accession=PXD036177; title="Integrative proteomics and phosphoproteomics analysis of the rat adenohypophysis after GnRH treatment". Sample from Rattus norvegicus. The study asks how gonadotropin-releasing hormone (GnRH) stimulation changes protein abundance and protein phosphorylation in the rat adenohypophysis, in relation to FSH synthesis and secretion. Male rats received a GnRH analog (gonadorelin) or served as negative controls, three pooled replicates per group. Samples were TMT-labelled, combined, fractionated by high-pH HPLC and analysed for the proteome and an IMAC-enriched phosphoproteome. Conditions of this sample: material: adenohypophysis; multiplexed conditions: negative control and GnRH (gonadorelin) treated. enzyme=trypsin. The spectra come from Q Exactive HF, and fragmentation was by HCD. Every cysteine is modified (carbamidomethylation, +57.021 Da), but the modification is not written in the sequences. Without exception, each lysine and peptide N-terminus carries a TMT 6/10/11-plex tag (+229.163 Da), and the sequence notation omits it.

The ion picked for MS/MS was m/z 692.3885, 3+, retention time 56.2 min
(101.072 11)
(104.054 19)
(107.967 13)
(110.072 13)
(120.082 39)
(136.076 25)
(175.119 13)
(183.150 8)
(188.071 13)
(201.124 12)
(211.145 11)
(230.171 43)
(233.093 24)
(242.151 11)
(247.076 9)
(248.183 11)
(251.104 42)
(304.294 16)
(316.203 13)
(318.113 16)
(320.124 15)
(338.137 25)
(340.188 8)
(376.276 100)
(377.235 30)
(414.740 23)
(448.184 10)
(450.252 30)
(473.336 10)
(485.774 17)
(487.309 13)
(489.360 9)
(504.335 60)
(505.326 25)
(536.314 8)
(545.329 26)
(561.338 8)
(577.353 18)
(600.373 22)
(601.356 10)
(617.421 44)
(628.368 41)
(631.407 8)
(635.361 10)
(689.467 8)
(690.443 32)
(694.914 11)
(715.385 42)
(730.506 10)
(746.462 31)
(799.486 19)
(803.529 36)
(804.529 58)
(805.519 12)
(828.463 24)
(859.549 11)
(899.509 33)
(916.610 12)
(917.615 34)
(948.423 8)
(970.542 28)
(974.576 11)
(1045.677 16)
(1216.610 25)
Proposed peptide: ELENLAAMDLELQK - 99%
Modified residues: only the fixed ones
Molecular formula: C85[13C]8H157N19[15N]2O29S
Calculated mass: 2074.1386 Da
Precursor mass error: +2.4 ppm
Explained intensity: 37%
Cleavages seen: 10 of 13
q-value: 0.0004
Protein: Secretogranin-1 (Chgb, O35314)
Protein positions: 653-666
Measured neutral mass: 2074.144 Da
Residues whose order the peaks leave open: E1-N4
Labelled peaks:
- y1, 376.276
- y2, 504.335
- y3, 617.421
- y4, 746.462
- y5, 859.549
- y6, 974.576
- b4, 715.385
- b5, 828.463
- b6, 899.509
- b7, 970.542
- b9, 1216.610
- y2-NH3, 487.309
- internal AMD, 318.113
- Q immonium, 101.072
- M immonium, 104.054
- intact tag, 230.171